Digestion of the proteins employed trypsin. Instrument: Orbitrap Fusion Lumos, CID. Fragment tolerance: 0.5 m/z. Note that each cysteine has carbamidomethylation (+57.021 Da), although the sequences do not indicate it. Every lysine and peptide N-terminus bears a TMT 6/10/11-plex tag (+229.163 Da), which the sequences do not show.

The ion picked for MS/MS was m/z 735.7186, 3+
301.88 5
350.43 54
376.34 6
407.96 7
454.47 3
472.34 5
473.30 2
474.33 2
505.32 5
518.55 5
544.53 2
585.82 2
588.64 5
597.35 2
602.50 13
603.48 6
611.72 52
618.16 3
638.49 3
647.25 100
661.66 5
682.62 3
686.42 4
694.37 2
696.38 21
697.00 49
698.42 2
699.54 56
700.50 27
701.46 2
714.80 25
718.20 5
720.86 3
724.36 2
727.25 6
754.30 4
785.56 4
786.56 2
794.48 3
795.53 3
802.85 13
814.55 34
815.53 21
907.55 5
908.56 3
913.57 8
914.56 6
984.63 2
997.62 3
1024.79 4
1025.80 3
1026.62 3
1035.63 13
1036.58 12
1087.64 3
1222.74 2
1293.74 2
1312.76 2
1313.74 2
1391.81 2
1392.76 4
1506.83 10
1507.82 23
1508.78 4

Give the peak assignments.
{"647.25": "b8 2+", "699.54": "y4", "350.43": "y4 2+", "611.72": "b7 2+", "814.55": "y5", "700.50": "y4 iso1", "696.38": "b9 2+", "815.53": "y5 iso1", "602.50": "y3", "802.85": "b11 2+", "1035.63": "b6", "1506.83": "b10", "913.57": "y6", "407.96": "y5 2+", "376.34": "y1", "914.56": "y6 iso1", "603.48": "y3 iso1", "301.88": "y3 2+", "907.55": "b5", "505.32": "y2", "794.48": "b4", "908.56": "b5 iso1", "1391.81": "b9", "984.63": "y7", "585.82": "y8 2+"}

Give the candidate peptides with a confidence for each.
EFCQLQWAVDPPEK, 99%

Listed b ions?
b4, b5, b6, b7, b8, b9, b10 and b11.